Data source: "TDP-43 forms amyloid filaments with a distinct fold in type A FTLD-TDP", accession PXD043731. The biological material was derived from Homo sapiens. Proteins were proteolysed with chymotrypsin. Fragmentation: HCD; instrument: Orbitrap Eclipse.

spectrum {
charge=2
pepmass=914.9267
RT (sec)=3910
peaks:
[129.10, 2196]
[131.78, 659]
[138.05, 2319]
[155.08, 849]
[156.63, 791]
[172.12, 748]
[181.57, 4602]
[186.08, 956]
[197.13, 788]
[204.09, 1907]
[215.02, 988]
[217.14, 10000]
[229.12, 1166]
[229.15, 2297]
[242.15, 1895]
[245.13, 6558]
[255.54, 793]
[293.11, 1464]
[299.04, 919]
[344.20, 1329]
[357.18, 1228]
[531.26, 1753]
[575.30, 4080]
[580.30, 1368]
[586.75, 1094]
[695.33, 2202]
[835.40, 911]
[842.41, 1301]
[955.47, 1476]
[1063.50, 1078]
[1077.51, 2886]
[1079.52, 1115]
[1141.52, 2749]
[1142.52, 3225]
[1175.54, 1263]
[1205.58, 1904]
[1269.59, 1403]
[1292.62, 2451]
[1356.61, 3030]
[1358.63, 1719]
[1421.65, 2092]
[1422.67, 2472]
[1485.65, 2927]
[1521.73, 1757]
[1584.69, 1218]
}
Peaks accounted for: y4 = 580.30, y5 +D = 695.33, y7 +M[Oxidation]I = 955.47, y9 +GE = 1141.52, y10 +Q = 1269.59, y11 +S = 1356.61, y12 +E = 1485.65, y13 +V = 1584.69, b2 +ML = 245.13, b3 +V = 344.20, y2-18 = 293.11, y10-64 = 1205.58, y12-64 = 1421.65, a2 = 217.14, y9 13C = 1142.52, y12-64 13C = 1422.67
Call: MLVESQGEM[Oxidation]IDRIEY
Estimated probability: 0.99
Next best: -
PTMs: oxidation on M9
Chemical formula: C77H125N19O28S2
Monoisotopic mass: 1827.8383 Da
Precursor mass error: +0.3 ppm
Backbone bonds with an ion: 8 of 14
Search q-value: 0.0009
Peptide ends: one end was not made by the enzyme